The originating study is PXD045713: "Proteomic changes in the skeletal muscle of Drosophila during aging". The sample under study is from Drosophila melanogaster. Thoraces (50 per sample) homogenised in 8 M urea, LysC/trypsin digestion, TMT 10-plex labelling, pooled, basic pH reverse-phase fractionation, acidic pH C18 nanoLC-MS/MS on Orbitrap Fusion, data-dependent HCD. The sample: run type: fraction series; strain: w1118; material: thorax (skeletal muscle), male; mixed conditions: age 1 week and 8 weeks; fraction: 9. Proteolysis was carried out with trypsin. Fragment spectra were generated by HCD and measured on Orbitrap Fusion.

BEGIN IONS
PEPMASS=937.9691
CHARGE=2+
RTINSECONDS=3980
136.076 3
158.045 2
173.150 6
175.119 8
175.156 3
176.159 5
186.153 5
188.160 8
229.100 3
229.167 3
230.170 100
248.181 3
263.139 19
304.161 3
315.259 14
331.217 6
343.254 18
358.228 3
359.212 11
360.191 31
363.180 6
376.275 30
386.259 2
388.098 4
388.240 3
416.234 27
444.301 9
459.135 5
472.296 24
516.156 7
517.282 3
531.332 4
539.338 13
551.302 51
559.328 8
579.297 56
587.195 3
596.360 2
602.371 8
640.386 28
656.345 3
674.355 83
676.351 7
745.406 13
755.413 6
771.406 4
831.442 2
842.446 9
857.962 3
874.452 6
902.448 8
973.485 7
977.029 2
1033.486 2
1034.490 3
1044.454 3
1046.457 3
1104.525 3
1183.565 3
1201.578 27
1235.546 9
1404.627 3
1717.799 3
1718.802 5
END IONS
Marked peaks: 136.076 Imm-Y | 229.100 int. PM | 230.170 tag ion | 315.259 a1+ | 343.254 b1+ | 376.275 y1+ | 444.301 a2+ | 472.296 b2+ | 531.332 a3+ | 539.338 y2+ | 559.328 b3+ | 640.386 y3+ | 656.345 b4-H2O+ | 674.355 b4+ | 755.413 y4+ | 771.406 b5+ | 842.446 y5+ | 874.452 a6+ | 902.448 b6+ | 973.485 y6+ | 1033.486 b7+ | 1034.490 b7+ isotope | 1104.525 y7+ | 1183.565 y8-H2O+ | 1201.578 y8+ | 1235.546 b9+
Sequence: [+229.1629]-LESDPMMSDTYK[+229.1629] (99%)
Monoisotopic mass: 1873.9207 Da
Mass error: +1.6 ppm
Explained intensity: 56%
Cleavages seen: 11 of 11
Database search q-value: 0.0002
Protein's organism: Drosophila melanogaster
Observed mass: 1873.924 Da
Order taken from the database: none